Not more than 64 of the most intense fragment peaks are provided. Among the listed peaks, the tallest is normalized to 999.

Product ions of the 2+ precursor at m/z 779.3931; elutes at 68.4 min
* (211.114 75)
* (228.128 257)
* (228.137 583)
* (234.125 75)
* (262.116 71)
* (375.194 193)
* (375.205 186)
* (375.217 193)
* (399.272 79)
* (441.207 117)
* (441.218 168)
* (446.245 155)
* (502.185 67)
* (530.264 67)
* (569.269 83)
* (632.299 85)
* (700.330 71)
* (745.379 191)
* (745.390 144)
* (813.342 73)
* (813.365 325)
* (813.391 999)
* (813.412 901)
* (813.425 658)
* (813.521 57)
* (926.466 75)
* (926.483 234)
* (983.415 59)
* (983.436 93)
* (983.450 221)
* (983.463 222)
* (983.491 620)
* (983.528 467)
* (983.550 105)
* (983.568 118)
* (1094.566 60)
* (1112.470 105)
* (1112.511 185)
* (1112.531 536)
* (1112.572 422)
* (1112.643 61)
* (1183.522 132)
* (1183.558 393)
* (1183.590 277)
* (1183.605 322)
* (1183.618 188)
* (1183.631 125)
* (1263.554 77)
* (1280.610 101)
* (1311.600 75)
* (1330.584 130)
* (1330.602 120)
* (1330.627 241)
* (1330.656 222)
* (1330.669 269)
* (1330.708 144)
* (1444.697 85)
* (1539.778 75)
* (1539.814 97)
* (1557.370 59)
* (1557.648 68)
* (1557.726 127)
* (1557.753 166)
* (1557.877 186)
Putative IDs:
  INFAEGLPFQYMK 0.99
Precursor mass error: +1.2 ppm; Cleavages seen: 10 of 12; Source protein: PR protein class 10 (LOC107915337, Q9FE19); Location: 56-68; Organism: Gossypium hirsutum; Precursor neutral mass: 1556.772 Da
Annotation:
- y(6), 813.39
- y(8), 983.49
- b(2), 228.14
- y(9), 1112.53
- y(10), 1183.59
- y(7), 926.48
- y(11), 1330.66
- b(3), 375.21
- y(3), 441.22
- b(4), 446.25
- b(7), 745.39
- b(11), 1280.61
- y(12), 1444.70
- b(6), 632.30
- y(4), 569.27

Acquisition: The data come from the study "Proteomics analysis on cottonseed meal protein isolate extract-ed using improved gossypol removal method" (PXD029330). Origin (species): Gossypium hirsutum. The study developed an alkaline extraction with an acidified ethanol gossypol-removal step to make a cottonseed meal protein isolate fit for human food. Label-free shotgun proteomics compared the isolate before and after gossypol removal, with three biological replicates each. Digestibility fractions from an in vitro pepsin and trypsin/chymotrypsin assay were also profiled. Sample conditions: material: cottonseed meal protein isolate; treatment: gossypol removal (phosphoric acid in ethanol). Digestion: trypsin. Instrument used: TripleTOF 6600.